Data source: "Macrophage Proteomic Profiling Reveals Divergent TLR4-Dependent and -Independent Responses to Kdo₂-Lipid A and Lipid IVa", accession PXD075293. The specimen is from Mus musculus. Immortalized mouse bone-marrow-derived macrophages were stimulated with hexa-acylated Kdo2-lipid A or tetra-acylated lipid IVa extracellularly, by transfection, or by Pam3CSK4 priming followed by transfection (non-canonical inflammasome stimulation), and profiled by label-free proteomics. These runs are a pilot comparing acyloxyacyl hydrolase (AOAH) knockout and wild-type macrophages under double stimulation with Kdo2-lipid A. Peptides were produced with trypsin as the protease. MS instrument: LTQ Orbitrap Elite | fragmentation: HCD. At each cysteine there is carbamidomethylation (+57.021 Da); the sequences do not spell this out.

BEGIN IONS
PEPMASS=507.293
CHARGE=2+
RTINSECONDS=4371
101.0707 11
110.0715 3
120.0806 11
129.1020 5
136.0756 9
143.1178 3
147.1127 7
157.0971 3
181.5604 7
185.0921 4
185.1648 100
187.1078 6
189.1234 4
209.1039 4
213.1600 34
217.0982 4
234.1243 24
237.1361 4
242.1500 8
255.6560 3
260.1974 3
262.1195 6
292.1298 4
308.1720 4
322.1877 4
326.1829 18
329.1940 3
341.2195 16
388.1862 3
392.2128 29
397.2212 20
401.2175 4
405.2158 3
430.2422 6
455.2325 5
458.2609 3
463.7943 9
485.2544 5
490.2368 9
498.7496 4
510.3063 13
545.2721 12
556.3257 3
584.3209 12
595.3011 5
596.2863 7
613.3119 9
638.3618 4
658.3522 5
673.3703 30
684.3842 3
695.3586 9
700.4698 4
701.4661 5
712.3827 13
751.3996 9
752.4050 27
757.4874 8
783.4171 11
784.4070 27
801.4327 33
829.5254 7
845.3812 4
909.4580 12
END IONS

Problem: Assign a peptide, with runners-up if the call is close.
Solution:
* VIQYLAHVA, probability 0.99

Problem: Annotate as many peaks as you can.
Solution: 189.1234 y2 | 326.1829 y3 | 397.2212 y4 | 510.3063 y5 | 255.6560 y5^2+ | 673.3703 y6 | 801.4327 y7 | 401.2175 y7^2+ | 213.1600 b2 | 341.2195 b3 | 308.1720 y3-H2O | 784.4070 y7-NH3 | 185.1648 a2 | 209.1039 AH internal | 237.1361 HV internal | 242.1500 IQ internal | 292.1298 QY internal | 322.1877 LAH internal | 405.2158 IQY internal | 485.2544 YLAH internal | 101.0707 imm. Q | 110.0715 imm. H | 136.0756 imm. Y

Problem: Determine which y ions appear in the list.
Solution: y2, y3, y4, y5, y6 and y7.